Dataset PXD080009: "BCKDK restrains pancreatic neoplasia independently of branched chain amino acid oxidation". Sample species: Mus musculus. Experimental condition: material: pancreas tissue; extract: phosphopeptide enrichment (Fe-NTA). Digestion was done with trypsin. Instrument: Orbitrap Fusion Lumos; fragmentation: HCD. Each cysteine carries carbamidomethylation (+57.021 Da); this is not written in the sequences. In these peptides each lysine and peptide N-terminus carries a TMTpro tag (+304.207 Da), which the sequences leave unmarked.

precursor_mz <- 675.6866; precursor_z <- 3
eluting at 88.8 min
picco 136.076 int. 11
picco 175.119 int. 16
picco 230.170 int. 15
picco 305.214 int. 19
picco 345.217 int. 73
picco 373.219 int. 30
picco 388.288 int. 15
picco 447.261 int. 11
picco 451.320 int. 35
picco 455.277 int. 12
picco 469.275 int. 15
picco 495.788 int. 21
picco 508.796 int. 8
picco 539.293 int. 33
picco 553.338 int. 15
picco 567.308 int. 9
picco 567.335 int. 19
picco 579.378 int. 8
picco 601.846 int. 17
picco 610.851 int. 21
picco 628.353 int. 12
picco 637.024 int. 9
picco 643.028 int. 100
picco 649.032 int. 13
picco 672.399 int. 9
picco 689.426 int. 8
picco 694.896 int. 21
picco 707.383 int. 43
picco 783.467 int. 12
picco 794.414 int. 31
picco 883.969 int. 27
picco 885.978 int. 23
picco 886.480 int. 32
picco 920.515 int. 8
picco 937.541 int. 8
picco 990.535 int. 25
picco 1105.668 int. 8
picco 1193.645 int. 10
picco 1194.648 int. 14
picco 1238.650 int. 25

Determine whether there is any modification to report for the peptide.
Yes, the peptide bears phosphorylation on S12.

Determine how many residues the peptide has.
It has 15 residues.

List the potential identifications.
RIDFTPVSPAPS(+79.97)PTR, very strong

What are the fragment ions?
175.119 (y(1)); 305.214 (cleaved tag); 345.217 (b(3)^2); 373.219 (y(3)); 469.275 (b(5)^2); 508.796 (b(6)-H2O^2); 539.293 (y(5)-H3PO4); 567.335 (b(7)^2); 601.846 (b(8)-H2O^2); 610.851 (b(8)^2); 643.028 (parent-H3PO4^3); 672.399 (b(3)-NH3); 689.426 (b(3)); 694.896 (b(10)^2); 707.383 (y(7)-H3PO4); 794.414 (y(8)-H3PO4); 920.515 (b(5)-NH3); 937.541 (b(5)); 990.535 (y(10)-H3PO4); 1238.650 (y(12)-H3PO4)